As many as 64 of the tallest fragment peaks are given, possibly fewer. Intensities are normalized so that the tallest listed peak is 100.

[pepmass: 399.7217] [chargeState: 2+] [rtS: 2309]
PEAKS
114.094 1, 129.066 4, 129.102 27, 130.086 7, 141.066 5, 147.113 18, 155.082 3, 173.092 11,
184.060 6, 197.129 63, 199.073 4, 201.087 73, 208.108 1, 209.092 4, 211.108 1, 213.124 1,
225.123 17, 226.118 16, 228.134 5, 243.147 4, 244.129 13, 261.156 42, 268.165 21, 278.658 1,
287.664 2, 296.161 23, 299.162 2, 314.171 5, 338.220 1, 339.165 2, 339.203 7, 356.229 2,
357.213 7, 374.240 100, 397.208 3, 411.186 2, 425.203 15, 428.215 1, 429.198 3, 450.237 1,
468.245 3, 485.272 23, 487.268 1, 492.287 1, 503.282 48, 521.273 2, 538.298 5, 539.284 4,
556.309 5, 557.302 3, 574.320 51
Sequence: (-17.03)-QLAELNK - almost certain
Bonds covered: 5 of 6 | Protein match: Ubiquitin-conjugating enzyme E2 G1 (UBE2G1, P62253) | Precursor neutral mass: 797.429 Da | Order not fixed by the main ion series: Q1-L2
Fragment annotation:
374.24: y3
201.09: internal AE
197.13: a2
574.32: y5
503.28: y4
261.16: y2
129.10: y1-H2O
485.27: y4-H2O
296.16: b3
268.17: a3
147.11: y1
225.12: b2
425.20: b4
244.13: y2-NH3
173.09: internal AE-CO
357.21: y3-NH3
130.09: y1-NH3
556.31: y5-H2O
314.17: internal LAE
228.13: internal LN
243.15: y2-H2O
397.21: a4
287.66: y5++
356.23: y3-H2O
278.66: y5-H2O++
428.22: internal AELN

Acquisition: Sample origin: Homo sapiens. Proteolysis: trypsin. Fragmentation technique: HCD.